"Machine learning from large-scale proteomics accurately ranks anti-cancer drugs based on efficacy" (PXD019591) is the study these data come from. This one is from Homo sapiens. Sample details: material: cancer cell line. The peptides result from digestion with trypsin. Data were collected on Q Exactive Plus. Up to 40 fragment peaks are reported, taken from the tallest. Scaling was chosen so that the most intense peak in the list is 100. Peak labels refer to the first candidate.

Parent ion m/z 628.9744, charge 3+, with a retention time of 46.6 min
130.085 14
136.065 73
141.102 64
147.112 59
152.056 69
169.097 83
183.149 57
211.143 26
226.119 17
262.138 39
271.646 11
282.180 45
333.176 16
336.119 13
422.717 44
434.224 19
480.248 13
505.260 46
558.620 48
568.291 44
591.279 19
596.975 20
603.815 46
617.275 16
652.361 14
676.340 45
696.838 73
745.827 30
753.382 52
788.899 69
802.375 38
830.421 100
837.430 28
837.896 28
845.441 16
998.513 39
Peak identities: y1 147.112, y2 262.138, y3 333.176, y4 434.224, y5 505.260, y8 830.421, y11 2+ 617.275, y14 2+ 745.827, y15 2+ 802.375, y16 2+ 837.896, y17 3+ 591.279, b2 211.143, b3 282.180, b7 652.361, y1-NH3 130.085, y10-H3PO4 998.513, y11-H3PO4 2+ 568.291, y14-H3PO4 2+ 696.838, y15-H3PO4 2+ 753.382, y16-H3PO4 2+ 788.899, y17-H3PO4 2+ 837.430, a2 183.149, PA-CO internal 141.102, PA internal 169.097
Candidate peptides:
* LPALGEAHVS[Phospho]PEVATADK (firm)
Molecular formula: C79H130N21O30P; Precursor error: -0.9 ppm; Protein: PHD and RING finger domain-containing protein 1 (PHRF1, Q9P1Y6); Protein positions: 1220-1237; Taxon: Homo sapiens; Neutral mass: 1883.901 Da; Order not shown by the fragments: G5-A7, H8-S10, P11-V13